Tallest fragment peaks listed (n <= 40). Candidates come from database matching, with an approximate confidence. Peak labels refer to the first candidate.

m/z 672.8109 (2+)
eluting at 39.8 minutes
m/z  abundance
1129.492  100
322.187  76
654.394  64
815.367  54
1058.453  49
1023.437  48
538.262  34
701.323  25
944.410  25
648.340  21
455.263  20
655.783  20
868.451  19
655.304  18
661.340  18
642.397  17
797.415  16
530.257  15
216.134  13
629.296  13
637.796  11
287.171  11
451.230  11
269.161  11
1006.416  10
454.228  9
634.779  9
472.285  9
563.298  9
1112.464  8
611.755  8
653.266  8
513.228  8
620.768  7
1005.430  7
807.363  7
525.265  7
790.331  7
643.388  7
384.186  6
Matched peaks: y2 322.187, y3 451.230, y4 538.262, y5 701.323, y6 815.367, y7 944.410, y8 1058.453, y9 1129.492, y10^2+ 629.296, b2 216.134, b3 287.171, b5 530.257, b7 807.363, b9 1023.437, y9-NH3 1112.464, b3-H2O 269.161, b4-NH3 384.186, b5-NH3 513.228, b7-NH3 790.331, b9-H2O 1005.430, b9-NH3 1006.416
Leading candidate: SKANQ(+0.98)NYSEFR
Certainty: 0.99
Other possibilities: nothing close
PTMs: deamidation on Q5; Calculated monoisotopic mass: 1343.6106 Da; Share of listed intensity explained: 64%; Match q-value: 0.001

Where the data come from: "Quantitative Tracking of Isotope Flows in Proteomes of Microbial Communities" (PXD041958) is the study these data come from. The study develops a proteomic stable isotope probing method that identifies and quantifies 15N incorporation into thousands of proteins from microbial community samples. It was validated with acid mine drainage biofilm standards of known 15N enrichment and then used to follow 15N flow from established into regrowing biofilms over time. These runs are repeat injections of one dynamic SIP sample at the first time point. Chemoautotrophic acid mine drainage biofilms grown in laboratory bioreactors with (15NH4)2SO4 as nitrogen source; whole-cell protein extract digested and analysed by LC-MS/MS on an LTQ Orbitrap Velos with Orbitrap MS2. Experimental condition: organism: acid mine drainage microbial community; material: biofilm; time: time point 0; setting: laboratory bioreactor, 40 °C, aerobic. Protein digestion was performed with trypsin. Acquisition details: instrument LTQ Orbitrap Velos, fragmentation CID.